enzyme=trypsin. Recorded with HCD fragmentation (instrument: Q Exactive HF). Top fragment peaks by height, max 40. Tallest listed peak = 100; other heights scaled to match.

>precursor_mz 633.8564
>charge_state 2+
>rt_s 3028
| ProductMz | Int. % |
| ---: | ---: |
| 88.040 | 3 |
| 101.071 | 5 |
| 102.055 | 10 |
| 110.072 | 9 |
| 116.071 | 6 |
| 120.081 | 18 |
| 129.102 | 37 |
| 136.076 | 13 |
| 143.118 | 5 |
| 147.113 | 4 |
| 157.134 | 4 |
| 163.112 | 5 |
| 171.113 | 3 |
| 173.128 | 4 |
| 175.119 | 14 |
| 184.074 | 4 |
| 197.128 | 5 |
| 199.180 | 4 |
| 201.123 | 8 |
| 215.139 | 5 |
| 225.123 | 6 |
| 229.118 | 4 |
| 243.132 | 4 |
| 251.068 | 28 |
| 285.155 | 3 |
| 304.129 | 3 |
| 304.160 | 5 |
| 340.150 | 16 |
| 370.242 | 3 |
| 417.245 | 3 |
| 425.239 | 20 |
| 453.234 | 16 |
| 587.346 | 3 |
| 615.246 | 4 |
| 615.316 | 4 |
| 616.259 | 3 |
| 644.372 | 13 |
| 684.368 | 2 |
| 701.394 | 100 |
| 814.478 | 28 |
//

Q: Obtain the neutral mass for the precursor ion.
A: Subtract 1.00728 from the m/z and multiply the result by 2: 1265.698 Da.

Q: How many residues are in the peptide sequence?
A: Residue count: 12.

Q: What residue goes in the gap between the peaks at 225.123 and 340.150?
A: It works out to 115.027, which fits aspartate (D) (residue mass 115.027).

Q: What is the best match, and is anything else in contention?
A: {"[Gln->pyro-Glu]-QLDLLGGGLIER": 0.99}

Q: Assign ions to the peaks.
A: 88.040: D immonium, 101.071: Q immonium, 102.055: E immonium, 143.118: LG-CO internal, 171.113: LG internal, 175.119: y_1, 197.128: a_2, 201.123: LD-CO internal, 215.139: IE-CO internal, 225.123: b_2, 229.118: LD internal, 243.132: IE internal, 285.155: LGGG internal, 304.160: y_2, 340.150: b_3, 417.245: y_3, 425.239: a_4, 453.234: b_4, 587.346: y_5, 644.372: y_6, 684.368: y_7-NH3, 701.394: y_7, 814.478: y_8

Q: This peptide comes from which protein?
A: Uncharacterized protein (pdam_00011478, A0A3M6TUQ3, Pocillopora damicornis), residues 5913 to 5924; it is shared, with other genes numbering 1.

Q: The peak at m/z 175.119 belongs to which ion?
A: The peak at m/z 175.119 is y_1: the last residue (R), charge 1+.

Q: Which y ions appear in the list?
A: y1, y2, y3, y5, y6, y7 and y8.